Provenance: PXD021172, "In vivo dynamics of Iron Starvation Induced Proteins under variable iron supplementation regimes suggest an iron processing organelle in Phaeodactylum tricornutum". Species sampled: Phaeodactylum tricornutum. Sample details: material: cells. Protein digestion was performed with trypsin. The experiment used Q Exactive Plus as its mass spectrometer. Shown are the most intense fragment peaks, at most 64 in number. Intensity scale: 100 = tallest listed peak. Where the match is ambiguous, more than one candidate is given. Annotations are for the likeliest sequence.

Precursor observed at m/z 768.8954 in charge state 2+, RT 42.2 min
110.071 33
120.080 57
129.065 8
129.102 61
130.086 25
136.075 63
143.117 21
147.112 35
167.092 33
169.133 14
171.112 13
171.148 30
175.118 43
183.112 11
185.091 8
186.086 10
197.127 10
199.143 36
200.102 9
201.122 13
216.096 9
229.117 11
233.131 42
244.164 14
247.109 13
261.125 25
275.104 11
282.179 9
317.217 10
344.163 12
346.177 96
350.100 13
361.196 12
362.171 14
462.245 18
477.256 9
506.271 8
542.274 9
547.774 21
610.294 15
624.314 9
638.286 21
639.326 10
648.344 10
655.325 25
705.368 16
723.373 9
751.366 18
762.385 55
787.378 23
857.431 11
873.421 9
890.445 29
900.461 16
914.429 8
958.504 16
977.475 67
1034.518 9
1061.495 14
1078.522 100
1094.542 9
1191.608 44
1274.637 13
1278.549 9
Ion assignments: 175.118: y1 +R | 361.196: y2 +W | 462.245: y3 +T | 648.344: y5 +SV | 705.368: y6 +G | 762.385: y7 +G | 890.445: y8 +Q | 977.475: y9 +S | 1078.522: y10 +T | 1191.608: y11 +I | 199.143: b2 +VV | 346.177: b3 +M[+15.9949] | 873.421: y8-NH3 | 1061.495: y10-NH3 | 1274.637: y12-CH4SO | 282.179: b3-CH4SO | 171.148: a2 | 344.163: int M[+15.9949]IT-H2O | 362.171: int M[+15.9949]IT
Hits:
#1 VVM[+15.9949]ITSQGGSVTWR - 0.99
Modifications: oxidation on M3
Bond coverage: 11 of 13